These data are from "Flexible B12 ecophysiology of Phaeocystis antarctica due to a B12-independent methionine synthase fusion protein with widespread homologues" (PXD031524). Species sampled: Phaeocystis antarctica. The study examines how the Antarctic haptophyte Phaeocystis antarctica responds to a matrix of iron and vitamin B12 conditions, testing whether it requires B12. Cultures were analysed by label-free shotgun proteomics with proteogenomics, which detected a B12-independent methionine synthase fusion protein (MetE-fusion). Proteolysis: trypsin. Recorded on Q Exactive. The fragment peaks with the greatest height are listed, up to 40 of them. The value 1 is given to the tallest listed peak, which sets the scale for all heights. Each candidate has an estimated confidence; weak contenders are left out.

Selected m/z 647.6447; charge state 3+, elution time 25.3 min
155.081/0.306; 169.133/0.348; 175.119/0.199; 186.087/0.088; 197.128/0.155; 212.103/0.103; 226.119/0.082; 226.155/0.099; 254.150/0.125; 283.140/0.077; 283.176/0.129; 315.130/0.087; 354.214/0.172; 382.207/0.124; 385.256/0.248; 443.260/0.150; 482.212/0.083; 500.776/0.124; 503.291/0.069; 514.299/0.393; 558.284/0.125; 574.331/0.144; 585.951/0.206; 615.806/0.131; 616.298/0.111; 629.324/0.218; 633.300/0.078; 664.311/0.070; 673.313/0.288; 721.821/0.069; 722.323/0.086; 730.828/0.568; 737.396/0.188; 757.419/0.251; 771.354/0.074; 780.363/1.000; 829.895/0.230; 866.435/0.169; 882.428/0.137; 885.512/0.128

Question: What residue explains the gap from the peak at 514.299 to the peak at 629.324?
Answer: With a residue mass of 115.027, aspartate (D) matches the gap of 115.025.

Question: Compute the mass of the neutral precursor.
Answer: With 1.00728 as the proton mass, (m/z − 1.00728) × 3 = 1939.912 Da.

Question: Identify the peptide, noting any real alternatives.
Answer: AGGPVVDDDDDKKDEPIR (99%)

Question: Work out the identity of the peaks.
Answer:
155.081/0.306 [internal GP]; 169.133/0.348 [internal PV-28]; 175.119/0.199 [y(1)]; 186.087/0.088 [b(3)]; 197.128/0.155 [internal PV]; 212.103/0.103 [internal GGP]; 226.119/0.082 [?]; 226.155/0.099 [?]; 254.150/0.125 [internal GPV]; 283.140/0.077 [b(4)]; 283.176/0.129 [?]; 315.130/0.087 [?]; 354.214/0.172 [a(5)]; 382.207/0.124 [b(5)]; 385.256/0.248 [y(3)]; 443.260/0.150 [y(7)^2+]; 482.212/0.083 [?]; 500.776/0.124 [y(8)^2+]; 503.291/0.069 [?]; 514.299/0.393 [y(4)]; 558.284/0.125 [y(9)^2+]; 574.331/0.144 [?]; 585.951/0.206 [y(15)^3+]; 615.806/0.131 [y(10)^2+]; 616.298/0.111 [?]; 629.324/0.218 [y(5)]; 633.300/0.078 [?]; 664.311/0.070 [y(11)-18^2+]; 673.313/0.288 [y(11)^2+]; 721.821/0.069 [y(12)-18^2+]; 722.323/0.086 [y(12)-18^2+ iso1]; 730.828/0.568 [y(12)^2+]; 737.396/0.188 [?]; 757.419/0.251 [y(6)]; 771.354/0.074 [y(13)-18^2+]; 780.363/1.000 [y(13)^2+]; 829.895/0.230 [y(14)^2+]; 866.435/0.169 [?]; 882.428/0.137 [?]; 885.512/0.128 [y(7)]